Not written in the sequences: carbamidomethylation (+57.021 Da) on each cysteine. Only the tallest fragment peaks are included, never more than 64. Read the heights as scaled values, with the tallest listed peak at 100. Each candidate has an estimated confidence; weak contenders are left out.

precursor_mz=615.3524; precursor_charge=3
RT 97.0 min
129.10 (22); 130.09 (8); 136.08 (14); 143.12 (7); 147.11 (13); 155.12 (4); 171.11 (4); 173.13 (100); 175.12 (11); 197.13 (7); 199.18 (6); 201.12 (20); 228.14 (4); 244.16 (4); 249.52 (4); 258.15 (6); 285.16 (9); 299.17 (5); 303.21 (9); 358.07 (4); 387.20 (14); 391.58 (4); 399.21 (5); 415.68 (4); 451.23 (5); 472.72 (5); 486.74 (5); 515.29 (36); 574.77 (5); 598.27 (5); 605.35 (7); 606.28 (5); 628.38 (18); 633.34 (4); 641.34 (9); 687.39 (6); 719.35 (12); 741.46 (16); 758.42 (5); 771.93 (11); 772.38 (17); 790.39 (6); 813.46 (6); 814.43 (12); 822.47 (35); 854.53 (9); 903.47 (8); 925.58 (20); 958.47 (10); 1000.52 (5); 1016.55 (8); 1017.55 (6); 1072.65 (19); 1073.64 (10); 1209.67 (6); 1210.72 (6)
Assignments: 147.11 = y1 +K; 303.21 = y2 +R; 515.29 = y4 +PD; 258.15 = y4++; 628.38 = y5 +L; 741.46 = y6 +L; 925.58 = y8 +AI; 1072.65 = y9 +F; 605.35 = y10++ +H; 771.93 = y13++ +GLY; 822.47 = y14++ +T; 201.12 = b2 +TV; 129.10 = y1-H2O; 130.09 = y1-NH3; 813.46 = y14-H2O++; 451.23 = b8-H2O++; 486.74 = b9-H2O++; 173.13 = a2; 143.12 = internal GL-CO; 171.11 = internal GL; 136.08 = imm. Y
Matches:
- TVTGLYHFAILLPDRK	high
Mods: none
Monoisotopic mass: 1843.0356 Da
Precursor error: -0.1 ppm
Cleavages seen: 10 of 15
Protein: Catechol-2,3-dioxygenase subunit (BATR1942_01735, A0ABM5LTY2)
Protein positions: 69-84
Protein's organism: Bacillus atrophaeus
Precursor neutral mass: 1843.035 Da
Order not shown by the fragments: T1-V2, G4-Y6, A9-I10, P13-D14

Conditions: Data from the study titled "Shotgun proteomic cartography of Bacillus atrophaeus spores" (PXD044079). In terms of species, the sample is from Bacillus atrophaeus ATCC 9372. Recorded for this sample: strain: ATCC 9372; material: spores; extract: SDS-PAGE single band, trypsin digest. The protease here was trypsin. The instrument in this experiment was Q Exactive HF.